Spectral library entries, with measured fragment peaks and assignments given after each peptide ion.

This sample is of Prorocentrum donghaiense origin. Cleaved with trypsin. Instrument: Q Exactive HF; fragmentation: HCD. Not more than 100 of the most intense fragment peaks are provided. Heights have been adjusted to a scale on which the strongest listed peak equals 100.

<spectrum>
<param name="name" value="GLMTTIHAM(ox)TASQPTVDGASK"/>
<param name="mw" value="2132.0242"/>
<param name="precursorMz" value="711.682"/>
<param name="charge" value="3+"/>
<moz>101.071 104.053 105.065 110.072 120.080 129.102 130.085 141.065 143.118 143.131 147.113 157.133 159.076 159.090 169.132 171.113 173.091 173.127 175.119 181.096 183.148 185.129 186.087 197.126 199.107 200.102 209.101 211.143 216.098 216.133 229.130 233.093 234.145 242.148 251.147 257.125 271.175 272.168 276.163 280.162 298.173 299.169 302.149 304.383 305.179 314.146 316.129 325.184 328.163 342.210 352.196 362.203 363.201 372.221 377.213 385.180 413.196 423.232 476.276 477.228 523.245 524.278 541.257 576.298 577.324 584.281 628.292 655.309 671.314 677.347 687.321 724.396 754.367 756.385 757.378 774.398 802.355 811.430 812.419 825.403 885.427 886.409 903.409 925.473 926.463 965.452 972.443 974.446 982.493 989.488 990.477 1053.531 1055.504 1060.502 1124.550 1144.535 1161.548 1181.575 1213.550 1238.609</moz>
<rel>13 54 5 11 5 23 5 4 100 3 11 42 2 4 6 38 4 5 10 5 5 13 13 5 7 2 6 4 10 5 8 6 14 5 2 28 2 2 4 4 2 6 5 2 6 3 6 5 11 4 2 34 5 4 10 2 6 4 5 34 5 2 5 14 10 2 2 2 4 13 4 9 6 12 2 80 4 13 5 6 10 5 2 8 4 4 5 2 30 9 6 24 2 4 5 4 4 2 2 22</rel>
<label>"immonium Q" "immonium M" "" "immonium H" "" "y1-H2O" "y1-NH3" "AS-H2O internal" "a2" "" "y1" "" "AS internal" "" "" "b2" "y4-NH3++" "" "" "PT-H2O internal" "" "" "" "" "PT internal" "" "HA internal" "" "SQ internal" "y2-H2O" "" "MT internal" "y2" "" "IH internal" "" "" "" "" "" "PTV internal" "" "b3" "" "y3" "" "" "" "" "" "TIH internal" "y4" "" "" "" "" "" "TIHA internal" "" "y5" "" "" "PTVDGA internal" "y6" "" "" "" "" "b13-H2O++" "y7" "" "" "" "y8-H2O" "y8-NH3" "y8" "" "" "" "" "y9-NH3" "b17++" "" "" "" "" "" "" "" "y10" "" "" "b10-H2O" "" "" "b11" "" "" "b12-H2O" ""</label>
</spectrum>
Conf.: 0.90
Other contenders: GLMTTIH(ox)AMTASQPTVDGASK (0.05)

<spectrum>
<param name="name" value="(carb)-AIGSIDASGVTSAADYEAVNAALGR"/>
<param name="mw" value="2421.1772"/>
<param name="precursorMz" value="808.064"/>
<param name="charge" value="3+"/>
<moz>101.071 102.055 104.053 110.072 115.050 116.071 120.081 129.102 130.087 136.075 143.081 143.118 145.061 147.113 155.081 157.133 159.076 159.092 171.076 171.113 173.092 173.129 175.119 183.113 184.073 185.128 185.165 186.088 187.071 187.108 189.087 199.180 200.138 201.087 201.122 213.160 215.139 217.082 226.118 227.175 228.134 229.118 230.114 232.140 240.135 242.115 242.148 243.134 244.091 246.155 251.102 254.150 257.125 258.108 258.146 260.195 268.164 279.096 285.156 293.113 304.364 311.172 329.181 343.198 345.138 345.224 347.229 354.177 364.152 372.188 376.258 408.136 416.259 467.262 486.254 487.304 513.231 519.311 584.317 601.341 700.409 703.435 771.447 772.439 774.472 789.384 871.481 898.463 900.486 947.478 949.495 955.484 1063.562 1064.536 1178.581 1249.616 1320.670 1343.646 1407.676 1508.735</moz>
<rel>7 22 12 6 6 5 51 29 12 100 6 18 5 27 7 36 18 18 5 12 11 18 33 5 13 31 6 5 11 5 6 5 5 7 24 11 12 5 10 6 38 7 5 43 16 6 7 7 5 4 7 20 5 13 11 5 5 6 32 19 6 17 6 5 10 27 6 25 5 6 75 5 32 5 13 21 6 5 5 64 39 12 63 14 25 5 11 5 35 6 4 5 25 13 24 23 11 5 5 15</rel>
<label>"" "immonium E" "" "" "b1" "" "" "" "" "immonium Y" "AA internal" "IG-CO internal" "GS internal" "" "" "AL-CO internal" "AS internal" "" "TS-H2O internal" "IG internal" "EA-CO internal" "SI-CO internal" "y1" "SI-H2O internal" "" "AL internal" "" "NA internal" "DA internal" "" "TS internal" "" "a2" "EA internal" "SI internal" "" "" "" "" "" "b2" "ID internal" "SAA internal" "y2" "IGS-H2O internal" "" "ALG internal" "" "" "" "DY-CO internal" "" "NAA internal" "AAD internal" "IGS internal" "" "" "DY internal" "b3" "YE internal" "" "" "" "" "SAAD internal" "y3" "" "b4-H2O" "YEA internal" "b4" "" "" "y4" "b5-H2O" "" "y5" "" "" "y6-NH3" "y6" "y7" "" "y8" "" "" "" "" "" "y9" "" "" "" "y10" "" "y11" "y12" "" "" "y14" "y15"</label>
</spectrum>
Conf.: 0.85

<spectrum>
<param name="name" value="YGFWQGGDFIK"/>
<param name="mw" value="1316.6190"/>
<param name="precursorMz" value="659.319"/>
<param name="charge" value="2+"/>
<moz>101.071 103.055 104.053 110.072 115.087 118.437 119.049 120.081 129.102 130.065 130.086 132.081 136.076 136.087 143.118 143.240 147.112 148.076 155.081 159.091 170.060 171.113 175.087 175.117 177.102 183.036 183.149 187.086 193.097 209.139 221.092 226.119 227.102 230.078 237.135 260.197 298.118 304.371 306.160 315.145 323.139 334.153 341.109 349.149 368.160 377.145 407.265 460.184 462.236 488.174 490.233 579.312 636.334 747.365 764.392 950.470 1026.549 1097.528 1154.561</moz>
<rel>6 2 1 14 3 1 2 100 13 2 5 3 41 2 2 2 15 2 2 33 5 5 7 2 1 1 2 2 3 1 18 2 1 1 2 7 2 7 6 3 1 3 3 6 9 6 6 2 2 3 2 2 20 11 8 11 1 2 2</rel>
<label>"immonium Q" "" "" "" "" "" "" "immonium F" "y1-H2O" "" "y1-NH3" "" "immonium Y" "" "" "" "y1" "" "" "immonium W" "" "" "" "" "" "" "" "" "a2" "" "b2" "" "" "GGD internal" "" "y2" "" "" "FW-CO internal" "WQ internal" "" "FW internal" "" "" "b3" "GGDF internal" "y3" "" "" "" "" "y5" "y6" "y7-NH3" "y7" "y8" "" "" "y10"</label>
</spectrum>
Conf.: 0.99